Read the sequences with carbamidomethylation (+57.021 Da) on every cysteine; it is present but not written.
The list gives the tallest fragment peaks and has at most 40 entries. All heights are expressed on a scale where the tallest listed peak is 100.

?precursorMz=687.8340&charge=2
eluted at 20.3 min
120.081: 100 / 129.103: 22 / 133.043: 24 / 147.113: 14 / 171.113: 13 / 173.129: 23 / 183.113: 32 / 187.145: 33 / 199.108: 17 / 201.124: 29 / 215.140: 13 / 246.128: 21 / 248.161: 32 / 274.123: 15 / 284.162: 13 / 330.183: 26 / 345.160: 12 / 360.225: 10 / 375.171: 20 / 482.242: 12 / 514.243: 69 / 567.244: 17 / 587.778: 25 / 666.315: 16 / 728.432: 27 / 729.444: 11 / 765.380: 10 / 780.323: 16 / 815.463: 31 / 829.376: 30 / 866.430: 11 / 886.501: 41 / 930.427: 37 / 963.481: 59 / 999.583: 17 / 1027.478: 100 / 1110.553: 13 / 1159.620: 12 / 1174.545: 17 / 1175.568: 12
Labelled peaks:
ion	m/z
imm F	120.081
y1-H2O+	129.103
y1+	147.113
internal-PT-CO	171.113
a2+	173.129
b2-H2O+	183.113
internal-PT	199.108
b2+	201.124
y2+	248.161
b3-H2O+	330.183
y9-CH4SO++	482.242
y9++	514.243
y5+	567.244
y10++	587.778
y6+	666.315
y7-CH4SO+	765.380
y7+	829.376
y8-CH4SO+	866.430
y8+	930.427
y9-CH4SO+	963.481
y9+	1027.478
y10-CH4SO+	1110.553
y10+	1174.545
Peptide candidates:
#1 VTFPTYVM(+15.99)GDTK (prob. 99%)
Elemental formula: C62H95N13O20S
Theoretical neutral mass: 1373.6537 Da
Protein's organism: Homo sapiens
Stretches of unproven order: V1-T2, M8-D10
Apparently also in the isolation window: TLCLASPTVANVK (2+), giving b2+ 215.140, y3+ 360.225, b3+ 375.171, y7+ 728.432, y8+ 815.463, y9+ 886.501, y10+ 999.583, y11+ 1159.620

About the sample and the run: Species of origin: Homo sapiens. The sample was digested using trypsin. Spectra from Orbitrap Fusion Lumos.